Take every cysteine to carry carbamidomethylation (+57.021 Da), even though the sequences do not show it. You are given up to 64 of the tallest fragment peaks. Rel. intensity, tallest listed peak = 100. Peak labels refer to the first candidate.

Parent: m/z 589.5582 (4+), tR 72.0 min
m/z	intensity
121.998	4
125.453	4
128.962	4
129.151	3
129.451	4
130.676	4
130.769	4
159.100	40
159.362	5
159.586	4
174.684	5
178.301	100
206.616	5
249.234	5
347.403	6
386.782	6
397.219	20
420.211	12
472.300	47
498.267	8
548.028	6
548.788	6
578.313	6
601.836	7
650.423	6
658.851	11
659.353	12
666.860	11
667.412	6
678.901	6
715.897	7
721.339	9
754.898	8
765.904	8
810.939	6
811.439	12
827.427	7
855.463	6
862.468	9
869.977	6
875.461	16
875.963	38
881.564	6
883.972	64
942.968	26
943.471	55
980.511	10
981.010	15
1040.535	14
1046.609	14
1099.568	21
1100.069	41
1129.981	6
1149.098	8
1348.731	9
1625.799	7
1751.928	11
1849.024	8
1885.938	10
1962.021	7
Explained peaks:
159.100 z1 +R
472.300 z4 +TVI
658.851 z12(2+)
980.511 z18(2+)
397.219 c3 +HEL
498.267 c4 +T
827.427 c7 +EIS
1040.535 c9 +NV
942.968 c17(2+)
1099.568 c20(2+) +TVI
659.353 z12(2+) iso1
943.471 c17(2+) iso1
981.010 z18(2+) iso1
1100.069 c20(2+) iso1
Match: HELTEISNVDVETQSGKTVIR
Chance of being right: 0.90
Could also be: n/a
PTMs: none; Elemental formula: C99H167N29O37; Backbone bonds with an ion: 6 of 20; Source protein: Neuroblast differentiation-associated protein AHNAK (AHNAK, Q09666); Taxon: Homo sapiens

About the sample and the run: The biological material was derived from Homo sapiens. Recorded for this sample: strain: U2OS; material: cells; genotype: HPF1 knockout; treatment: hydrogen peroxide; dose: 2 mM; time: 10 min; extract: whole cell lysate, mono-ADP-ribose peptide enrichment. Protein cleavage by trypsin. Fragmentation by ETD; spectra measured on Orbitrap Fusion Lumos.